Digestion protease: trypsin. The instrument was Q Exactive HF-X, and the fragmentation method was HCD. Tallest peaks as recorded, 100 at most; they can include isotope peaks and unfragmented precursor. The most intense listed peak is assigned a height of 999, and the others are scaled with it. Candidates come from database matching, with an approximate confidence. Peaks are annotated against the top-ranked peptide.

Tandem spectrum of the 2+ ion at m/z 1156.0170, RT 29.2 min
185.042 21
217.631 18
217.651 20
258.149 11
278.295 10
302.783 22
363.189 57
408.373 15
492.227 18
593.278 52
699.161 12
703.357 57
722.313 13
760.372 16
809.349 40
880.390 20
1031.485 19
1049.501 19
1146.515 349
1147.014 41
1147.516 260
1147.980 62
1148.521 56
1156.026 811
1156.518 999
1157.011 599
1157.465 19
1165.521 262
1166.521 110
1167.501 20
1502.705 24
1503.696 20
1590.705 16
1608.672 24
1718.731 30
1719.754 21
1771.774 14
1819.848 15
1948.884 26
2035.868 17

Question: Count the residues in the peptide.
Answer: Length: 23 residues.

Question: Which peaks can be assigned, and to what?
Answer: 363.189 (y3), 492.227 (y4), 593.278 (y5), 722.313 (y6), 809.349 (y7), 880.390 (y8), 1165.521 (y11), 1608.672 (y16), 1771.774 (y17), 703.357 (b7), 760.372 (b8), 1031.485 (b11), 1146.515 (b12), 1502.705 (b16), 1718.731 (b18), 1948.884 (b20), 2035.868 (b21), 258.149 (y2-H2O), 1590.705 (y16-H2O), 1147.516 (b12 iso1), 1148.521 (b12 iso2), 1166.521 (y11 iso1), 1503.696 (b16 iso1)

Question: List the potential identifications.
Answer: RTGGPAYGPSSDPSTASETESEK
Posterior probability: 99%

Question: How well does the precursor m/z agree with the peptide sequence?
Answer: Theoretical m/z = 1156.0197, thus error = -2.3 ppm.

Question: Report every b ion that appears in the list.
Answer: b7, b8, b11, b12, b16, b18, b20 and b21.

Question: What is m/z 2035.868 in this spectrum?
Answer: Peak m/z 2035.868 -> b21: the first 21 residues (RTGGPAYGPSSDPSTASETES), charge 1+.

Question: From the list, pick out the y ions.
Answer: y3, y4, y5, y6, y7, y8, y11, y16 and y17.